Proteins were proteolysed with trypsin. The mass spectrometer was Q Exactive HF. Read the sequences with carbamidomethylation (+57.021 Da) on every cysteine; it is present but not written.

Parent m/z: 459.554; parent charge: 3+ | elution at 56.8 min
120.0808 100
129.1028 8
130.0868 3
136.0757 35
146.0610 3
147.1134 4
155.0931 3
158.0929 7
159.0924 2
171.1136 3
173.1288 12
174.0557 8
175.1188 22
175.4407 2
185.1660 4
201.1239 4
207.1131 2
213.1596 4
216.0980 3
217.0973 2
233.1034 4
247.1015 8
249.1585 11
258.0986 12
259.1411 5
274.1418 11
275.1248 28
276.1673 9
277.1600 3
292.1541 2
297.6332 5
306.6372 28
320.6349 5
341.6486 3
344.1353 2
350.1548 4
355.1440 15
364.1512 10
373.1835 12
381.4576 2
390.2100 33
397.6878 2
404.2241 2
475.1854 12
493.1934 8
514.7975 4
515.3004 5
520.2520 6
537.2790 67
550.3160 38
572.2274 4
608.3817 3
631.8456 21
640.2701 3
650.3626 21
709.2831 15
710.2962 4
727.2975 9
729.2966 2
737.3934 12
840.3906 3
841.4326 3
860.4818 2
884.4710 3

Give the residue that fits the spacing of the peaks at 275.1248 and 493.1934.
A residue mass of 218.0691, that of tryptophan (W) with dioxidation, matches the observed gap of 218.0686.

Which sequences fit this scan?
HHW[+31.9898]FSLFNTR, probability 90%

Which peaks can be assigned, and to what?
imm. F = 120.0808, y4+ = 537.2790, y3+ = 390.2100, b2+ = 275.1248, y1+ = 175.1188, y5+ = 650.3626, b5-H2O+ = 709.2831, b5-H2O++ = 355.1440, y6+ = 737.3934, internal SL-CO = 173.1288, b3-H2O+ = 475.1854, y3-NH3+ = 373.1835, b5++ = 364.1512, y2+ = 276.1673, b5+ = 727.2975, b3++ = 247.1015, b3+ = 493.1934, y1-NH3+ = 158.0929, y4-NH3+ = 520.2520, b4++ = 320.6349, y2-NH3+ = 259.1411, internal SL = 201.1239, y7+ = 884.4710, b4+ = 640.2701, internal NT = 216.0980, b6+ = 840.3906, imm. W = 159.0924